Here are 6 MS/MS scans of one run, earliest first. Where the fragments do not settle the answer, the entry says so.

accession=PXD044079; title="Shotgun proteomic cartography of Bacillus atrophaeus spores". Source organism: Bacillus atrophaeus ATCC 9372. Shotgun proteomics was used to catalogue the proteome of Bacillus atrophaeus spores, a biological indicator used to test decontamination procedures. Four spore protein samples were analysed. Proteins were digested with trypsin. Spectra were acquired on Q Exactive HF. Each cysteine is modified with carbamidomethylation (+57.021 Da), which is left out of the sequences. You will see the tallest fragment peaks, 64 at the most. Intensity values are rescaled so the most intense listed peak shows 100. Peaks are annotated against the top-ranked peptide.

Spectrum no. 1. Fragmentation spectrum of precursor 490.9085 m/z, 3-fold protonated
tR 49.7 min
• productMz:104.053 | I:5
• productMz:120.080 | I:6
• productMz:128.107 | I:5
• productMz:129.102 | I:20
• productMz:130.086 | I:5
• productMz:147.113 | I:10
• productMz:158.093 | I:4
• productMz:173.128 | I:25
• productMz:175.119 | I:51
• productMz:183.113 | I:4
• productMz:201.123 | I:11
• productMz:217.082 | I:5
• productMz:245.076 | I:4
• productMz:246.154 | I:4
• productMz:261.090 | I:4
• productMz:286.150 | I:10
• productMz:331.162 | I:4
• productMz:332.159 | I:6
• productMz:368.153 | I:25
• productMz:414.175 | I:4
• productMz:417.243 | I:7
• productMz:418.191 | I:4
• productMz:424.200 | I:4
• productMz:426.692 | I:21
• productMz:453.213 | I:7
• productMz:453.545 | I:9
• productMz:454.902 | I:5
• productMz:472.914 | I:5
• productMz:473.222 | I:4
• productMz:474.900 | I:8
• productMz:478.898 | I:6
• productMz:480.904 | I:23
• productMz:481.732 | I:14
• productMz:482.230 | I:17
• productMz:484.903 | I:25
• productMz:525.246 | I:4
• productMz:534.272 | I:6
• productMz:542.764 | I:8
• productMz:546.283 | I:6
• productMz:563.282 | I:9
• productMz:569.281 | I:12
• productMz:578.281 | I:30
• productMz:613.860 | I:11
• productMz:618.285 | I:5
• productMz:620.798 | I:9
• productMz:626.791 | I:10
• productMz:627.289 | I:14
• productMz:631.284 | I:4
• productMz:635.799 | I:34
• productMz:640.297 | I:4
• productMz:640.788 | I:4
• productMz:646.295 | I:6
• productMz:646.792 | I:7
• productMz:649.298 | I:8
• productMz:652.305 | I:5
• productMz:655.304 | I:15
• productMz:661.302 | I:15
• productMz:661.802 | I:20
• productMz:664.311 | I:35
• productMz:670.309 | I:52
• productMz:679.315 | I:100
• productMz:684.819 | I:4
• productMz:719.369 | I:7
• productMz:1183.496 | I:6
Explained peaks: 175.119: y1; 417.243: y3; 542.764: y9++; 578.281: y10++; 635.799: y11++; 424.200: y11+++; 679.315: y12++; 453.213: y12+++; 201.123: b2; 158.093: y1-NH3; 286.150: y2-H2O; 569.281: y10-H2O++; 626.791: y11-H2O++; 627.289: y11-NH3++; 670.309: y12-H2O++; 183.113: b2-H2O; 173.128: a2; 484.903: prec-H2O+++; 453.545: y12+++ 13C
What it could be:
1. LSDASVSKVEIER + a calcium ion in place of two protons (+37.947 Da) (site open)	strong, 90%

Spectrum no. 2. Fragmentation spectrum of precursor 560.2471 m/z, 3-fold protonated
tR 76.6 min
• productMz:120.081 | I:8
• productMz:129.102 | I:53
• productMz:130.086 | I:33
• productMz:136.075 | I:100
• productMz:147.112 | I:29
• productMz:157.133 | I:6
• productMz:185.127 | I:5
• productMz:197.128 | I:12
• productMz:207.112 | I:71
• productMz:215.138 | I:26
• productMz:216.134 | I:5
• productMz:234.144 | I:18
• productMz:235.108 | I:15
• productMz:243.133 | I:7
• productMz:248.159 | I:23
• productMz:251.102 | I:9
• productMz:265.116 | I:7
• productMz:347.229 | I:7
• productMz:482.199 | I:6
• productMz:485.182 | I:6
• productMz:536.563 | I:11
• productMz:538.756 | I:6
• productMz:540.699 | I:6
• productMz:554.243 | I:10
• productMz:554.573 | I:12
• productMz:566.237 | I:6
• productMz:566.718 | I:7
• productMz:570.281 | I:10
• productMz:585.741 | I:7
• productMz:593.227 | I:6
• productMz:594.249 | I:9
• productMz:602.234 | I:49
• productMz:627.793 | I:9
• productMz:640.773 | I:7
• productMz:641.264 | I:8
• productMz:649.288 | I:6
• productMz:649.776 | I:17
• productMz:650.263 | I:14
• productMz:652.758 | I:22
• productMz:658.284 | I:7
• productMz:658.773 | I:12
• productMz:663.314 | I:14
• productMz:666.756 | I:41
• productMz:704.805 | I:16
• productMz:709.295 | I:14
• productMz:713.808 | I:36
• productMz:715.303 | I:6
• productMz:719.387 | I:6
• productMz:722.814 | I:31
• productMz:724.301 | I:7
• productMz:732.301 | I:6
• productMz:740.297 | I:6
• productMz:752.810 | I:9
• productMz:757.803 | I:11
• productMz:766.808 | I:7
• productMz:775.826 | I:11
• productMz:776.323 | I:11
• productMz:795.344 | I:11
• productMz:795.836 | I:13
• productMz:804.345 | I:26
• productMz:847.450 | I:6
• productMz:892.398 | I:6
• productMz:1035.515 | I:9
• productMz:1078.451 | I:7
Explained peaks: 147.112: y1; 234.144: y2; 347.229: y3; 722.814: y12++; 804.345: y13++; 536.563: y13+++; 235.108: b2; 129.102: y1-H2O; 130.086: y1-NH3; 216.134: y2-H2O; 649.288: y11-H2O++; 649.776: y11-NH3++; 713.808: y12-H2O++; 795.344: y13-H2O++; 795.836: y13-NH3++; 207.112: a2; 554.243: prec-H2O+++; 554.573: prec-NH3+++; 215.138: EL-CO internal; 243.133: EL internal; 120.081: immonium F; 136.075: immonium Y
What it could be:
1. AYEQFVSQPDELSK and a calcium ion in place of two protons (+37.947 Da), position not fixed by the fragments	weak, 40%
2. another sequence or form	weak, 60%

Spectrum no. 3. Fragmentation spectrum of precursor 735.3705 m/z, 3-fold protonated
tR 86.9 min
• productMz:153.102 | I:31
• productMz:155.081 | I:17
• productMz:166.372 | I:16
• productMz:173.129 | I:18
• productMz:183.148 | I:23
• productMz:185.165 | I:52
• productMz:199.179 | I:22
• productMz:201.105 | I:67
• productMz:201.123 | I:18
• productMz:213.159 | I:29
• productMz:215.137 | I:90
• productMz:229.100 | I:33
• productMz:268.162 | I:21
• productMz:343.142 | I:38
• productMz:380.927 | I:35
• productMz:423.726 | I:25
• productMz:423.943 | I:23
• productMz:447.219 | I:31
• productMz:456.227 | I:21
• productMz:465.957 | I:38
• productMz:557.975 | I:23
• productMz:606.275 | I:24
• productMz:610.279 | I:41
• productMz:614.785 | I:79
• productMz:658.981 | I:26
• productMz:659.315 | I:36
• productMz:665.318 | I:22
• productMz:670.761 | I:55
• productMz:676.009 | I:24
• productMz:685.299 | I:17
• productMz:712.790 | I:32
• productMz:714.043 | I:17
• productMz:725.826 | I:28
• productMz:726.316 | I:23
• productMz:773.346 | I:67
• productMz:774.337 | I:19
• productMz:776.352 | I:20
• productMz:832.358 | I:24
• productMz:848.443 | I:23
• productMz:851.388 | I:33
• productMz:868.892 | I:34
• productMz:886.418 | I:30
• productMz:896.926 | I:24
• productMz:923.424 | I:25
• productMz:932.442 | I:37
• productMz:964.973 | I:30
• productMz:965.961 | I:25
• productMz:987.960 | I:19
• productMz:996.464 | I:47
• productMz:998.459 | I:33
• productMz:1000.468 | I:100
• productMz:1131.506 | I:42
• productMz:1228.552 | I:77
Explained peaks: 447.219: y4; 610.279: y5; 773.346: y6; 886.418: y7; 213.159: b2; 185.165: a2
What it could be:
1. IVVEFKEIPM[Oxidation]N[Deamidated]LYYGNEK via the M+1 peak	weak, 40%
2. IVVEFKEIPM[Oxidation]NLYYGNEK via the M+2 peak	very weak, 35%
3. another sequence or form	very weak, 25%
Deamidation and a 13C precursor both add about 1 Da.

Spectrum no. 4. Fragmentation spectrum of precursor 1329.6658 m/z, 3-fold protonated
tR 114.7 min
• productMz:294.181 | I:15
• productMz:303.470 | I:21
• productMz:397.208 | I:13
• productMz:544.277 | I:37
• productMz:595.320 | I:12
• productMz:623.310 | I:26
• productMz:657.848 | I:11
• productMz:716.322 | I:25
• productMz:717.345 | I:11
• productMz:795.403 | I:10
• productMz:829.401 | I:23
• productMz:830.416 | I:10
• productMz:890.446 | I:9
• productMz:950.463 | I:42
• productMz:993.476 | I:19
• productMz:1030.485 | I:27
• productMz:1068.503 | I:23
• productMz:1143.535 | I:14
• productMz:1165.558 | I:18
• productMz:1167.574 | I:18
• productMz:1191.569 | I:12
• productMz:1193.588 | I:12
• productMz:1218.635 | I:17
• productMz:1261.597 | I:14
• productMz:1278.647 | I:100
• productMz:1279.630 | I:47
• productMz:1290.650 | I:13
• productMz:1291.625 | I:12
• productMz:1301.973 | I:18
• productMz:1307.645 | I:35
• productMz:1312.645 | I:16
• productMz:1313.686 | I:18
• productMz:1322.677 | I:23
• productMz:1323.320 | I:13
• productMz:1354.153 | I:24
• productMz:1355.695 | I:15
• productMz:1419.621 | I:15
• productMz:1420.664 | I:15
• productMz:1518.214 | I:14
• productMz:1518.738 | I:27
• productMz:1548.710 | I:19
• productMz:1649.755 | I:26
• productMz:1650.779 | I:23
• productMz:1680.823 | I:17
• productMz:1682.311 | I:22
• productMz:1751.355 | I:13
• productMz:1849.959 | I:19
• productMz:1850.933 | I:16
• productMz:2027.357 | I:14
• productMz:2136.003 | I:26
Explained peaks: 397.208: y3; 544.277: y4; 716.322: y6; 829.401: y7; 1030.485: y9; 1290.650: y11; 1548.710: y13; 1649.755: y14; 2136.003: y18; 1068.503: y18++; 1354.153: y23++; 623.310: b6; 950.463: b9; 1165.558: b11; 1278.647: b12; 795.403: b15++; 1849.959: b17; 1261.597: b12-NH3; 595.320: a6; 1323.320: prec-NH3+++
What it could be:
1. ITAEAHNNVSQLPLTLM[Oxidation]PFNKTEEFLSNIGDFSYK via the M+2 peak	strong, 90%
Backbone bonds with an ion: 14 of 34

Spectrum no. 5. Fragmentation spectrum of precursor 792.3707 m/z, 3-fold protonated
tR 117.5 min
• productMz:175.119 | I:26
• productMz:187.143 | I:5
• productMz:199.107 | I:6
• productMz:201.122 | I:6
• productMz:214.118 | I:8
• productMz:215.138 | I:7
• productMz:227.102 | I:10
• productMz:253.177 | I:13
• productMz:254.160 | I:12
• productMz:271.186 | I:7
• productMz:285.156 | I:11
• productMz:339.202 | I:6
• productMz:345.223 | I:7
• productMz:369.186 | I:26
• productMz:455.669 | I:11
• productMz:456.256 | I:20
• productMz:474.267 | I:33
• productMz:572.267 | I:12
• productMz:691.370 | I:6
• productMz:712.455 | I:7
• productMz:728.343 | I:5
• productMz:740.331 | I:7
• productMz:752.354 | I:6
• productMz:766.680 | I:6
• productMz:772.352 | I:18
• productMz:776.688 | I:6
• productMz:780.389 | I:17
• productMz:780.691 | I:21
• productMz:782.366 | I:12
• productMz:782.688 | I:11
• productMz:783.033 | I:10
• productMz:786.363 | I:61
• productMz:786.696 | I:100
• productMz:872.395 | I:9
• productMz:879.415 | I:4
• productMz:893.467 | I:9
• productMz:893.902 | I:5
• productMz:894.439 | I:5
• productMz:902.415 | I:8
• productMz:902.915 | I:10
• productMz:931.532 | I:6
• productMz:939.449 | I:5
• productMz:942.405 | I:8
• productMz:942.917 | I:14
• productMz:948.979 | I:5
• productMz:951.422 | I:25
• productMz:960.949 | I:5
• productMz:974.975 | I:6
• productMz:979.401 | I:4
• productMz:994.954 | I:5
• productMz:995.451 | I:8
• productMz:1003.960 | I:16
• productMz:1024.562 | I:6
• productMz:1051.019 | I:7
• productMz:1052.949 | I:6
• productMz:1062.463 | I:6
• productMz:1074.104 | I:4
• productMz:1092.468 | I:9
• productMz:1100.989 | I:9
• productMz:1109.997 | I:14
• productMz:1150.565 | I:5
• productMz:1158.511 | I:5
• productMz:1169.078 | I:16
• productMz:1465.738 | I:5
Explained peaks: none
What it could be: unassigned

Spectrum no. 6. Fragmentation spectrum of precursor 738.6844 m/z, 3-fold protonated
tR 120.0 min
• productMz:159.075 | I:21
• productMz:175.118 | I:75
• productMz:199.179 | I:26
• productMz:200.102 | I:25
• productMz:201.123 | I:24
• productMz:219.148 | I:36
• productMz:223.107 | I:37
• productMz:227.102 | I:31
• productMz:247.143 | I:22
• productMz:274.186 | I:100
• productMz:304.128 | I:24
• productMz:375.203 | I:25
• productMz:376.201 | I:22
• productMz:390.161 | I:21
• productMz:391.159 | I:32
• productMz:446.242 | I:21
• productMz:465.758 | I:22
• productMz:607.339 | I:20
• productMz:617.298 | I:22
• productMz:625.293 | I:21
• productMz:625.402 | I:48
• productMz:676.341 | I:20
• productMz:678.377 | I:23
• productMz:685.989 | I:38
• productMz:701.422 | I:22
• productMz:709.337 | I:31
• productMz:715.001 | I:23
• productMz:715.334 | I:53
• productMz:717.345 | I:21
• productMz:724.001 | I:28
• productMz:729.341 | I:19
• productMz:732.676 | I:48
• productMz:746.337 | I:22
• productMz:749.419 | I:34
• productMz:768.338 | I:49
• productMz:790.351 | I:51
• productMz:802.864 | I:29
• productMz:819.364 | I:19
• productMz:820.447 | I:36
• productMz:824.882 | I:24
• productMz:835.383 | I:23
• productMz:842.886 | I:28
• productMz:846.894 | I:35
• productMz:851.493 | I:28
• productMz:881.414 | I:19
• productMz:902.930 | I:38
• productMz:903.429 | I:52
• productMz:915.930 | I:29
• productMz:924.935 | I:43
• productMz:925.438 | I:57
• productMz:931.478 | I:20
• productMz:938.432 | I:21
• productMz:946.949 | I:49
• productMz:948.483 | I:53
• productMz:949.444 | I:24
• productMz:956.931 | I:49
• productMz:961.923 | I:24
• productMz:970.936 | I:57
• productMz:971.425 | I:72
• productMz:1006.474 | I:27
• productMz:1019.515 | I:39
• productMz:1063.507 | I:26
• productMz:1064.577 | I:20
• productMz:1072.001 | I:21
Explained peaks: 175.118: y1; 274.186: y2; 790.351: y14++; 846.894: y15++; 903.429: y16++; 946.949: y17++; 685.989: y18+++; 1072.001: y19++; 715.001: y19+++; 159.075: b2; 938.432: y17-NH3++; 304.128: b3-H2O; 391.159: b4-H2O; 732.676: prec-H2O+++; 715.334: y19+++ 13C
What it could be:
1. ASYSLLGLATYFTAGEQEVR plus a calcium ion in place of two protons (+37.947 Da), site not determined	weak, 40%
2. another sequence or form	weak, 60%